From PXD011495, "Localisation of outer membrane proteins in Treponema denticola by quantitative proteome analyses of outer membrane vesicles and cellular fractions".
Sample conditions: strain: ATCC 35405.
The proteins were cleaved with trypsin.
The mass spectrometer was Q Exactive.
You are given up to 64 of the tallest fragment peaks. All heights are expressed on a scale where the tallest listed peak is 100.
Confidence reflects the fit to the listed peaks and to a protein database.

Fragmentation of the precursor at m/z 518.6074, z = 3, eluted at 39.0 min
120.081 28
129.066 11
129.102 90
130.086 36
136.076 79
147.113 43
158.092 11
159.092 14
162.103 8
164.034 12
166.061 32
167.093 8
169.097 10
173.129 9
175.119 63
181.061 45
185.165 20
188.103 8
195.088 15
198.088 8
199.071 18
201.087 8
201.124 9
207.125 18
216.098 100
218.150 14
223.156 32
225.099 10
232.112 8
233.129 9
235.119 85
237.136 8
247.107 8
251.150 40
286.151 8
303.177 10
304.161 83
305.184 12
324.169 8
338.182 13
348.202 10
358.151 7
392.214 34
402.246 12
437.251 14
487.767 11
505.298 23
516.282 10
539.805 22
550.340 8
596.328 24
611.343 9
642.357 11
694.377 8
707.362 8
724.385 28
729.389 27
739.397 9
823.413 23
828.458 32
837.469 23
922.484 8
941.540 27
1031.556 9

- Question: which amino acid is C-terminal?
  The residue is lysine (K).

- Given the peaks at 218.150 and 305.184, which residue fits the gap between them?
  The distance between the peaks is 87.034, which fits the residue mass of serine (S), 87.032.

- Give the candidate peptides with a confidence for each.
  SQYPHLVSHLSSAK [very high, 99%]

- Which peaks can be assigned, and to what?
  * 147.113 = y1
* 218.150 = y2
* 305.184 = y3
* 392.214 = y4
* 505.298 = y5
* 642.357 = y6
* 729.389 = y7
* 828.458 = y8
* 941.540 = y9
* 539.805 = y10²⁺
* 216.098 = b2
* 129.102 = y1-H2O
* 130.086 = y1-NH3
* 201.124 = y2-NH3
* 198.088 = b2-H2O
* 199.071 = b2-NH3
* 188.103 = a2
* 324.169 = int. VSH
* 338.182 = int. SHL
* 348.202 = int. PHL
* 437.251 = int. HLVS
* 136.076 = immonium Y

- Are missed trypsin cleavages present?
  None were missed.

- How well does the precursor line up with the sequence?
  Theory gives m/z 518.6072; the error is then +0.4 ppm.

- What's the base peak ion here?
  m/z 216.098 corresponds to b2, i.e. the first 2 residues (SQ), charge 1+.

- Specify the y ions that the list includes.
  y1, y2, y3, y4, y5, y6, y7, y8, y9 and y10.